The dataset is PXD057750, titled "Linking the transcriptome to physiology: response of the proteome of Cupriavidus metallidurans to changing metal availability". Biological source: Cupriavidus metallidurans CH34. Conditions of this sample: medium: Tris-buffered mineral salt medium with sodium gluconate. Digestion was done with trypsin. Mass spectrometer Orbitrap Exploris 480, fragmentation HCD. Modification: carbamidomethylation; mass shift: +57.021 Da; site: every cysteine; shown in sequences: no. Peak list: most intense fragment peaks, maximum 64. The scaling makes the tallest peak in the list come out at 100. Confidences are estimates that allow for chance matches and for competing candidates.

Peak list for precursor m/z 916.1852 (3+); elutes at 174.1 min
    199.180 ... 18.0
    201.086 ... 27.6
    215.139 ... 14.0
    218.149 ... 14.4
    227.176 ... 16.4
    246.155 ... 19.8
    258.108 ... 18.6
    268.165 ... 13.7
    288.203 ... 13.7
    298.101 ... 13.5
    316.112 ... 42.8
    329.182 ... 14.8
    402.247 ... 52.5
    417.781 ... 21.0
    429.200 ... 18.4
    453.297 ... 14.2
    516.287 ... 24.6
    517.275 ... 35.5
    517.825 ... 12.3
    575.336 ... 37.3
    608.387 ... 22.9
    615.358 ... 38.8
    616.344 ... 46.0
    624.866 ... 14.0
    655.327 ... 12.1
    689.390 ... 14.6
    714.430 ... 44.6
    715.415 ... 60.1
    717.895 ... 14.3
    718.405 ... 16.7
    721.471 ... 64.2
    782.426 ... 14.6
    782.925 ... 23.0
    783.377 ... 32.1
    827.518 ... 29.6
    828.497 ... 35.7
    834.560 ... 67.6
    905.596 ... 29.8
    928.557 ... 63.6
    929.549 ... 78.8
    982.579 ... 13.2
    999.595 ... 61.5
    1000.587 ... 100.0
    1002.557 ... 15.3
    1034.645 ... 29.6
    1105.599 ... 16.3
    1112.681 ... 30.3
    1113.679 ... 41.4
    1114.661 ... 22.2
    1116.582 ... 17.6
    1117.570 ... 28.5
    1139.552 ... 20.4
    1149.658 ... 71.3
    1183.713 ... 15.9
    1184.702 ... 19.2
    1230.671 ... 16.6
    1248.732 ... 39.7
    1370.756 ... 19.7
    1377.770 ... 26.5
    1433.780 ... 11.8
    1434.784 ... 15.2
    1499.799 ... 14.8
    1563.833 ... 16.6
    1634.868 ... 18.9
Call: AGRPLLIIAEDVEGEALATLVVNNIR
Probability correct: 99%
Modifications: none; Precursor mass error: -1.9 ppm; Bond coverage: 19 of 25; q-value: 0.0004; Order not shown by the fragments: A1-L6, I25-R26
Fragment matches: 199.18 -> int LL-CO, 201.09 -> int AE, 215.14 -> int TL, 227.18 -> int LL, 258.11 -> int GEA, 288.20 -> y2, 298.10 -> int AED-H2O, 316.11 -> int AED, 402.25 -> y3, 417.78 -> b8^2, 429.20 -> int IAED, 453.30 -> b9^2, 516.29 -> y4, 517.83 -> b10^2, 575.34 -> b11^2, 608.39 -> b6, 615.36 -> y5, 616.34 -> b12-NH3^2, 624.87 -> b12^2, 689.39 -> b13^2, 714.43 -> y6, 717.90 -> b14^2, 721.47 -> b7, 782.43 -> b15^2, 782.93 -> b15^2 13C, 827.52 -> y7, 834.56 -> b8, 905.60 -> b9, 928.56 -> y8, 982.58 -> y9-NH3, 999.60 -> y9, 1034.65 -> b10, 1112.68 -> y10, 1113.68 -> y10 13C, 1149.66 -> b11, 1183.71 -> y11, 1248.73 -> b12, 1377.77 -> b13, 1434.78 -> b14, 1563.83 -> b15, 1634.87 -> b16